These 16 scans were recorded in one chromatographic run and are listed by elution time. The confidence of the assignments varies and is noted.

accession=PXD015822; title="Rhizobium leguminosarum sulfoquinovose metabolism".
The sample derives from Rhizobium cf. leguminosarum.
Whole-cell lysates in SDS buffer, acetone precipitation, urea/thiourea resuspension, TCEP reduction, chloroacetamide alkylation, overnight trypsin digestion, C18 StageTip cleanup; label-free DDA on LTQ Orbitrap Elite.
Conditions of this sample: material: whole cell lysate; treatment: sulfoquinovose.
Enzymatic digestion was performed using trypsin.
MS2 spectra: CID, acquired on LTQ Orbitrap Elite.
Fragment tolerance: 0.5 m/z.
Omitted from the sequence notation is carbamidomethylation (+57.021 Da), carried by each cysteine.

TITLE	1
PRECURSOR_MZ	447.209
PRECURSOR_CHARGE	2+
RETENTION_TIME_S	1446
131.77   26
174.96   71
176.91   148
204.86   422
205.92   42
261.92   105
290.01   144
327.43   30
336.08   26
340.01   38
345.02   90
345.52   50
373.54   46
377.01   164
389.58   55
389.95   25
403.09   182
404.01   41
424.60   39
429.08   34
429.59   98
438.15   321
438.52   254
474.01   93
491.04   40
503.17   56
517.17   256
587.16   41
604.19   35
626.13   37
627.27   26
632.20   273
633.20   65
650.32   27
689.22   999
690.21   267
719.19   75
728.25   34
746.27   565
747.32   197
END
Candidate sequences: {"FGGN(deam)NLDR": "almost certain"}
Calculated monoisotopic mass: 892.4039 Da | Backbone bonds with an ion: 7 of 7 | Observed mass: 892.403 Da | Residues whose order the peaks leave open: none
Fragment ions:
174.96 y1
176.91 a2
204.86 b2
261.92 b3
290.01 y2
345.02 y6^2
373.54 y7^2
377.01 b4
403.09 y3
404.01 y3 M+1
438.15 p-H2O^2
474.01 b5-NH3
491.04 b5
517.17 y4
587.16 b6-NH3
604.19 b6
632.20 y5
633.20 y5 M+1
689.22 y6
690.21 y6 M+1
719.19 b7
728.25 y7-H2O
746.27 y7
747.32 y7 M+1

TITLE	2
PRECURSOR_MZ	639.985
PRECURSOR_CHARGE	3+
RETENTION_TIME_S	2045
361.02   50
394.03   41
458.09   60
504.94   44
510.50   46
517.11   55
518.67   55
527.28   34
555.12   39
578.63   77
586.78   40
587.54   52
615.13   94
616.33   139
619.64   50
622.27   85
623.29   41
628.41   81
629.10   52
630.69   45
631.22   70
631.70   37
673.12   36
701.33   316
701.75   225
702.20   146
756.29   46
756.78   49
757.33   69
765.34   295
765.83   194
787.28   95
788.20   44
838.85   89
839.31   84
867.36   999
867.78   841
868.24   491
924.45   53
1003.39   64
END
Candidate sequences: {"ALGFQGDGSGIKPASN(deam)GNAR": "more likely than not", "ALGFQGDGSGIKPASNGN(deam)AR": "less likely"}
The fragments leave the site open.
Observed mass: 1916.933 Da
Fragment ions under the best match:
517.11 b5
586.78 y12^2
615.13 b13^2 or y13^2
616.33 y19^3
701.33 y15^2
765.34 y16^2
787.28 y8
788.20 y8 M+1
838.85 y17^2
867.36 y18^2
1003.39 b11

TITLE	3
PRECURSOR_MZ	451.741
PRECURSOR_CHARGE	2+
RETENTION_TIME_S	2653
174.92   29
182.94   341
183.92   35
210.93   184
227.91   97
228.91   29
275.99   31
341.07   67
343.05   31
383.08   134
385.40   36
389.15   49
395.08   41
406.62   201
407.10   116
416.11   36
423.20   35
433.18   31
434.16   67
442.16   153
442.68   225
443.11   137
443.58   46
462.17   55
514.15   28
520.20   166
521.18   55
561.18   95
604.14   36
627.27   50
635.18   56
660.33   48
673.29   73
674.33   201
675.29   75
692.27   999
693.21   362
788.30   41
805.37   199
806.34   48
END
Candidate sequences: {"PLGDMLTR": "almost certain"}
Calculated monoisotopic mass: 901.4691 Da | Backbone bonds with an ion: 7 of 7 | Observed mass: 901.467 Da | Residues whose order the peaks leave open: none
Fragment ions:
174.92 y1
182.94 a2
210.93 b2
275.99 y2
383.08 b4
389.15 y3
442.68 p-H2O^2
514.15 b5
520.20 y4
521.18 y4 M+1
627.27 b6
635.18 y5
674.33 y6-H2O
692.27 y6
693.21 y6 M+1
788.30 y7-NH3
805.37 y7
806.34 y7 M+1

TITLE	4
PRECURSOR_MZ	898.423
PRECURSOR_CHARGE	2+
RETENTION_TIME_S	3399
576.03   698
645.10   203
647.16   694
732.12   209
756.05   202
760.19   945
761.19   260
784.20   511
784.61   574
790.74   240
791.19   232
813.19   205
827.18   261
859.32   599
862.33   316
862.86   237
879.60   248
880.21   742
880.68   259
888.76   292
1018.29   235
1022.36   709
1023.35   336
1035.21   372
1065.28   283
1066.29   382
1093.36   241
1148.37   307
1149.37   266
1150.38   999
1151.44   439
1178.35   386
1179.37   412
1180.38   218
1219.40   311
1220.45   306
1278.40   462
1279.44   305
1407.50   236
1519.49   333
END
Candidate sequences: {"APYDAVLTHGFTMDEK as its M+1 isotope": "more likely than not"}
Observed mass: 1794.831 Da (M+1 peak)
Fragment ions:
732.12 y13^2
760.19 b14^2
813.19 b8-H2O
827.18 y7
862.33 y15^2
888.76 p-H2O^2
1065.28 y9
1178.35 y10
1519.49 b14

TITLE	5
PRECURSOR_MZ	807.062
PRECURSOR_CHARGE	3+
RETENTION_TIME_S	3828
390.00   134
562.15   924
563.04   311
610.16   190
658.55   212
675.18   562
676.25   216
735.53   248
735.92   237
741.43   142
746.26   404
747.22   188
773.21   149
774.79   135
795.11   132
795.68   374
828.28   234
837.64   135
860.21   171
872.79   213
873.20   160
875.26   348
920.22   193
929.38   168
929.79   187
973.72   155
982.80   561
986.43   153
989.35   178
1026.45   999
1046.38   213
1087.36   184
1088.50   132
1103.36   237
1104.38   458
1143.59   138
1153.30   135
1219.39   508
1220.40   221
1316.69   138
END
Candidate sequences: {"VDLKPGQTFTLDN(deam)NEALGDQSR": "more likely than not", "VDLKPGQTFTLDNN(deam)EALGDQSR": "less likely"}
The fragments leave the site open.
Observed mass: 2418.164 Da
Fragment ions under the best match:
390.00 y3
562.15 y5
563.04 y5 M+1
610.16 y11^2 or b6
658.55 b12^2
675.18 y6
676.25 y6 M+1
735.92 y20^3
746.26 y7
747.22 y7 M+1
828.28 b15-H2O^2
837.64 b15^2
872.79 b16^2
875.26 y8
929.79 b17^2
982.80 y18^2
986.43 b9
989.35 y9
1046.38 y19^2
1087.36 b10 or y10-NH3
1103.36 y20^2
1104.38 y10
1219.39 y11
1220.40 y11 M+1

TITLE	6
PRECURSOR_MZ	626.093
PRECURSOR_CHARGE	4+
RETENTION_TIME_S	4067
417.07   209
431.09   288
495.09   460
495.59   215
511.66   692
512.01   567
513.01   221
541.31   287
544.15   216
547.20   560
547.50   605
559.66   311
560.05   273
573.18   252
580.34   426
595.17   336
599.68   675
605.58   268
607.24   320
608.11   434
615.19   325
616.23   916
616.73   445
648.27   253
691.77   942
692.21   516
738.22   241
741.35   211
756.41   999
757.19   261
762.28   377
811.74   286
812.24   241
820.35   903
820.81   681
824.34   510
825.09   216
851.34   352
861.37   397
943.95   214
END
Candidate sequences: {"APHLETIVQESDRPQLAAALAAAK as its M+1 isotope": "highly likely"}
Calculated monoisotopic mass: 2499.3445 Da | Backbone bonds with an ion: 9 of 23 | Observed mass: 2500.343 Da (M+1 peak) | Residues whose order the peaks leave open: A1-I7, D12-Q15, L16-A17, A19-A21, A22-K24
Fragment ions:
431.09 b8^2
495.59 b9^2
544.15 y6
547.50 y16^3
559.66 b10^2
580.34 y17^3
615.19 y7
648.27 y13^2
691.77 y14^2
738.22 b21^3
756.41 y15^2
762.28 b7
820.35 y16^2
851.34 b15^2
861.37 b8
943.95 b17^2

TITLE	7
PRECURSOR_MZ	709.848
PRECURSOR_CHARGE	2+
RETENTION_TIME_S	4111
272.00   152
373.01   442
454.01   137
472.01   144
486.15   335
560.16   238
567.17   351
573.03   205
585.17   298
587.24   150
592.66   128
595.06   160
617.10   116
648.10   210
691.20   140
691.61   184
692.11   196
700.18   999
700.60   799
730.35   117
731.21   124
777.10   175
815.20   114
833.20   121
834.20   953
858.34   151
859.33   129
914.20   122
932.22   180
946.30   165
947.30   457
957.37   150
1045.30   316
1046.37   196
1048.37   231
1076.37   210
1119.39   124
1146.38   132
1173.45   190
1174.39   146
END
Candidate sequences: {"DAIATIGEN(deam)MNLR": "more likely than not", "DAIATIGENMN(deam)LR": "less likely"}
The fragments leave the site open.
Observed mass: 1417.681 Da
Fragment ions under the best match:
272.00 a3
454.01 b5-H2O
472.01 b5
560.16 y10^2
567.17 b6-H2O
585.17 b6
648.10 y5
700.60 p-H2O^2
777.10 y6
834.20 y7
947.30 y8
1048.37 y9
1119.39 y10

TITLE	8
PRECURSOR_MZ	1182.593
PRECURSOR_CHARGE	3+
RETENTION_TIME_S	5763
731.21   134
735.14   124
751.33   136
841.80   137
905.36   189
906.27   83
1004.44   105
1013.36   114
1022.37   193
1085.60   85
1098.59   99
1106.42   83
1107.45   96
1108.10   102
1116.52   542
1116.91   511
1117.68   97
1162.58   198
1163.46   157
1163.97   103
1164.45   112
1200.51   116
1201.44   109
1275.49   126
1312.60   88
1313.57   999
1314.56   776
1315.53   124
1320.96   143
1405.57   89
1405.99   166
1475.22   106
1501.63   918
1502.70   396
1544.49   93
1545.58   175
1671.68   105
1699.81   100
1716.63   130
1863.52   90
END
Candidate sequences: {"NNPTRPDYELIPTAVFSQPEIGTVGLSEEDAGK as its M+1 isotope": "highly likely"}
Calculated monoisotopic mass: 3543.7369 Da | Backbone bonds with an ion: 13 of 32 | Observed mass: 3544.757 Da (M+1 peak) | Residues whose order the peaks leave open: P3-L10, P12-V15, S17-Q18, P19-E20, G22-T23, G25-L26, S27-A31
Fragment ions:
735.14 y7
751.33 y15^2
841.80 b15^2
905.36 y9
906.27 y9 M+1
1004.44 y10
1013.36 b18-H2O^2
1022.37 b18^2
1106.42 y31^3
1107.45 y22-H2O^2
1116.52 y22^2
1162.58 y12
1163.46 y12 M+1
1163.97 y23-H2O^2
1200.51 b10
1201.44 b10 M+1
1275.49 y13
1313.57 b11
1314.56 b11 M+1
1320.96 b24^2
1405.99 b26^2
1501.63 y15
1502.70 y15 M+1
1671.68 b31^2
1699.81 b32^2
1716.63 y17

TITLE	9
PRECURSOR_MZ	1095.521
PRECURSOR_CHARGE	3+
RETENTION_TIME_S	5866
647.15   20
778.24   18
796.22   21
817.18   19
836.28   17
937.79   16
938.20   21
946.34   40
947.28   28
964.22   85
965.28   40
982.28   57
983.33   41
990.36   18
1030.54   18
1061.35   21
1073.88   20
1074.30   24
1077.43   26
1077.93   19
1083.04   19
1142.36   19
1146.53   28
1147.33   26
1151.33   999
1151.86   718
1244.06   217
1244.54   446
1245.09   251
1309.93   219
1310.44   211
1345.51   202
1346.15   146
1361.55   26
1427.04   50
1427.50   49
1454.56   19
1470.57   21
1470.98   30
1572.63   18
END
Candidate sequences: {"LTESYAMWPGSSVSGLYIGHPDSYYFGVAK as its M+2 isotope": "highly likely"}
Calculated monoisotopic mass: 3281.5380 Da | Backbone bonds with an ion: 9 of 29 | Observed mass: 3283.541 Da (M+2 peak) | Residues whose order the peaks leave open: L1-E3, P9-G10, V13-H20, P21-K30
Fragment ions:
796.22 b7
964.22 b8-H2O
965.28 b8-H2O M+1
982.28 b8
983.33 b8 M+1
1061.35 b9-H2O
1074.30 y20^2
1146.53 y10
1151.33 y22^2
1244.54 y23^2
1309.93 y24^2
1310.44 b12
1345.51 y25^2
1427.04 y26^2
1470.57 y27^2

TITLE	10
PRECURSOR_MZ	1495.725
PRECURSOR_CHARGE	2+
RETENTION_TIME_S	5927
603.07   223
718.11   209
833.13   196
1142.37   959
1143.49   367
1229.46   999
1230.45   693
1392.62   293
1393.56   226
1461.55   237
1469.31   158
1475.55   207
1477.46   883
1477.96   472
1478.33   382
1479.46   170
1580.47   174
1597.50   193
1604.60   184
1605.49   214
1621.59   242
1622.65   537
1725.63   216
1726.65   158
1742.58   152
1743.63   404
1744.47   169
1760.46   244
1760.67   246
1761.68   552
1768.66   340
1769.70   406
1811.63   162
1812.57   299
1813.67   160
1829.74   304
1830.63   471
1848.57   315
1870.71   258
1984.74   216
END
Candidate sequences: {"LTGTYLENNNTFQTYSPVIDDSLLDR as its M+1 isotope": "about even", "LTGTYLENNNTFQ(deam)TYSPVIDDSLLDR": "less likely"}
Either deamidation, or the instrument picked a heavier isotope.
Observed mass: 2989.435 Da (M+1 peak)
Fragment ions under the best match:
603.07 y5
718.11 y6
833.13 y7
1142.37 y10
1143.49 y10 M+1
1229.46 y11
1230.45 y11 M+1
1392.62 y12
1393.56 y12 M+1
1475.55 y13-H2O
1580.47 b14-NH3
1597.50 b14
1604.60 y14-NH3
1605.49 y14-NH3 M+1
1621.59 y14
1742.58 b15-H2O
1743.63 b15-NH3
1744.47 b15-NH3 M+1
1760.67 b15
1768.66 y15
1769.70 y15 M+1
1829.74 b16-H2O
1830.63 b16-NH3

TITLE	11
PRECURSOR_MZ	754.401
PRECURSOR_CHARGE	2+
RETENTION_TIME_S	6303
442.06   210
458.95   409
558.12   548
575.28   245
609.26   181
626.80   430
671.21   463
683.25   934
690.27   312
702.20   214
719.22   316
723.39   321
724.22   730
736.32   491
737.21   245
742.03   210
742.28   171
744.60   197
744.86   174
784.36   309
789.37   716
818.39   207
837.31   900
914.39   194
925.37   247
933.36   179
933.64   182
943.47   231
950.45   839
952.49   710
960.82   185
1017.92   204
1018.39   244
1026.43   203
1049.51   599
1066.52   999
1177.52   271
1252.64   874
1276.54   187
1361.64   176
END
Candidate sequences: {"AAIWNYVDMIALK": "almost certain"}
Calculated monoisotopic mass: 1506.7905 Da | Backbone bonds with an ion: 9 of 12 | Observed mass: 1506.787 Da | Residues whose order the peaks leave open: M9-I10, A11-L12
Fragment ions:
442.06 b4
575.28 y5
626.80 y10^2
683.25 y11^2
690.27 y6
702.20 b6-NH3
719.22 b6
789.37 y7
818.39 b7
933.36 b8
952.49 y8
1066.52 y9
1177.52 b10
1252.64 y10
1361.64 b12

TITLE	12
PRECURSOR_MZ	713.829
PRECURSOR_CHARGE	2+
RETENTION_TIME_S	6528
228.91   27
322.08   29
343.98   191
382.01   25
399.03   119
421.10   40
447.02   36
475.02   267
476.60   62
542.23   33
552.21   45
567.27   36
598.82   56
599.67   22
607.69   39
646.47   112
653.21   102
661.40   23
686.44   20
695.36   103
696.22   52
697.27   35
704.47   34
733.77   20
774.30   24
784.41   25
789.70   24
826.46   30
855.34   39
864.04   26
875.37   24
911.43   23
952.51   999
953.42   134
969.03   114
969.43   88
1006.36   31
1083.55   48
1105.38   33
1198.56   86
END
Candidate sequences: {"N(deam)LDMPAMTMVFR": "almost certain"}
Calculated monoisotopic mass: 1425.6455 Da | Backbone bonds with an ion: 9 of 11 | Observed mass: 1425.643 Da | Residues whose order the peaks leave open: N1-L2, F11-R12
Fragment ions:
228.91 b2
322.08 y2
343.98 b3
421.10 y3
447.02 a4
475.02 b4
476.60 y8^2
542.23 y9^2
552.21 y4
653.21 y5
774.30 b7
784.41 y6
855.34 y7
875.37 b8
952.51 y8
953.42 y8 M+1
1006.36 b9
1083.55 y9
1105.38 b10
1198.56 y10

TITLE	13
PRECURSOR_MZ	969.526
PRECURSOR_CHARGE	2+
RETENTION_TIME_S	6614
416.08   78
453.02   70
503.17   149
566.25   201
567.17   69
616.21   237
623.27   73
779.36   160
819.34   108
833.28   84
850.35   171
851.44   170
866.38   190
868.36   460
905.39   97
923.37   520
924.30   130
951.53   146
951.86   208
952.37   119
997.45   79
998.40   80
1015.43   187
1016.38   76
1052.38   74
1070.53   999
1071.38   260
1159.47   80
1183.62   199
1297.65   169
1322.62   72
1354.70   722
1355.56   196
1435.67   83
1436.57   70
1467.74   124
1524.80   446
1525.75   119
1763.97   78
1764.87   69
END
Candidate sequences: {"AGTALGLGNIFGSYLSGALR": "almost certain"}
Calculated monoisotopic mass: 1937.0371 Da | Backbone bonds with an ion: 14 of 19 | Observed mass: 1937.037 Da | Residues whose order the peaks leave open: A1-A4, G17-L19
Fragment ions:
416.08 y4
453.02 b6-H2O
503.17 y5
566.25 b7-H2O
567.17 b7-H2O M+1
616.21 y6
623.27 b8-H2O
779.36 y7
819.34 y16^2
850.35 b10-H2O
866.38 y8
868.36 b10
905.39 y9-H2O or y18^2
923.37 y9
924.30 y9 M+1
997.45 b11-H2O
998.40 b11-NH3
1015.43 b11
1016.38 b11 M+1
1052.38 y10-H2O
1070.53 y10
1071.38 y10 M+1
1159.47 b13
1183.62 y11
1297.65 y12
1322.62 b14
1354.70 y13
1355.56 y13 M+1
1435.67 b15
1436.57 b15 M+1
1467.74 y14
1524.80 y15
1525.75 y15 M+1
1763.97 b19
1764.87 b19 M+1

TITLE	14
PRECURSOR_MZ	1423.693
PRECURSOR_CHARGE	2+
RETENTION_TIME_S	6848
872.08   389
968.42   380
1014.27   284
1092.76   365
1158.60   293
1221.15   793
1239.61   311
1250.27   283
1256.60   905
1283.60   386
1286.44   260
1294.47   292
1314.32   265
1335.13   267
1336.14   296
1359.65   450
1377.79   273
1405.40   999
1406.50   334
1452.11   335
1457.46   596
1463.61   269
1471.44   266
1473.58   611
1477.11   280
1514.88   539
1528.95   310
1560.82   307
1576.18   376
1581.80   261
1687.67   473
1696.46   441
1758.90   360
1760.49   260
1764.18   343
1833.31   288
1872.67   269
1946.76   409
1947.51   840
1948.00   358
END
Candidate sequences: {"SALELSGAAVCVQSGTTTELN(deam)LADYFK": "about even"}
Observed mass: 2845.371 Da
Fragment ions:
1158.60 b12
1286.44 b13
1473.58 y13
1560.82 y14

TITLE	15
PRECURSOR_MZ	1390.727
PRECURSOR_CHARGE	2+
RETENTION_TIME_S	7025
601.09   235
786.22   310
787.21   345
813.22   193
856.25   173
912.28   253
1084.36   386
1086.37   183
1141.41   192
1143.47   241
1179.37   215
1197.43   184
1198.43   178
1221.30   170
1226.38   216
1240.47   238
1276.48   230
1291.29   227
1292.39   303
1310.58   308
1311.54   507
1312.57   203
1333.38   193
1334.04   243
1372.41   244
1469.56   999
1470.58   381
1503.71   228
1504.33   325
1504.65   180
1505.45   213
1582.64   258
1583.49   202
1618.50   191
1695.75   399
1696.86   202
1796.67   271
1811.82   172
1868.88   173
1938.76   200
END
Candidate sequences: {"IPQYPEIQDLLGTAVNDVLVGNADPK as its M+1 isotope": "highly likely"}
Calculated monoisotopic mass: 2778.4440 Da | Backbone bonds with an ion: 12 of 25 | Observed mass: 2779.439 Da (M+1 peak) | Residues whose order the peaks leave open: P2-Q3, Y4-I7, Q8-D9, G12-T13, N16-D17, L19-V20, G21-K26
Fragment ions:
601.09 y6
813.22 y8
912.28 y9
1084.36 b9
1141.41 y11
1179.37 b10-H2O
1197.43 b10
1221.30 y23^2
1240.47 y12
1292.39 b11-H2O
1310.58 b11
1311.54 y13
1312.57 y13 M+1
1334.04 y25^2
1469.56 y15
1470.58 y15 M+1
1582.64 y16
1583.49 y16 M+1
1695.75 y17
1696.86 y17 M+1
1938.76 y19

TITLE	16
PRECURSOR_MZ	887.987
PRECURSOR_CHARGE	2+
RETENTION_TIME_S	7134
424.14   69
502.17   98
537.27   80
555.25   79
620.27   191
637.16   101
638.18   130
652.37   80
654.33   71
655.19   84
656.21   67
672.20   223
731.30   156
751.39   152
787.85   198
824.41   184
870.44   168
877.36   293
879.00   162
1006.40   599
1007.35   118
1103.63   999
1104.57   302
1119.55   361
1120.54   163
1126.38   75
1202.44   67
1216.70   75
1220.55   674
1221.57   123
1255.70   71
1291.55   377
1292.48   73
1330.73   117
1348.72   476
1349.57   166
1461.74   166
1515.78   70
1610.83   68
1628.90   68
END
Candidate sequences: {"LSILGATLEDMEEILK": "highly likely"}
Calculated monoisotopic mass: 1773.9434 Da | Backbone bonds with an ion: 11 of 15 | Observed mass: 1773.959 Da | Residues whose order the peaks leave open: L1-S2, D10-E12, E13-I14
Fragment ions:
502.17 y4
537.27 b6-H2O
555.25 b6
731.30 y13^2
751.39 b8-H2O
787.85 y14^2
870.44 a9
877.36 y7
879.00 p-H2O^2
1006.40 y8
1007.35 y8 M+1
1119.55 y9
1120.54 y9 M+1
1126.38 b11-H2O
1202.44 y10-H2O
1220.55 y10
1221.57 y10 M+1
1255.70 b12-H2O
1291.55 y11
1292.48 y11 M+1
1348.72 y12
1349.57 y12 M+1
1461.74 y13
1515.78 b14
1610.83 b15-H2O
1628.90 b15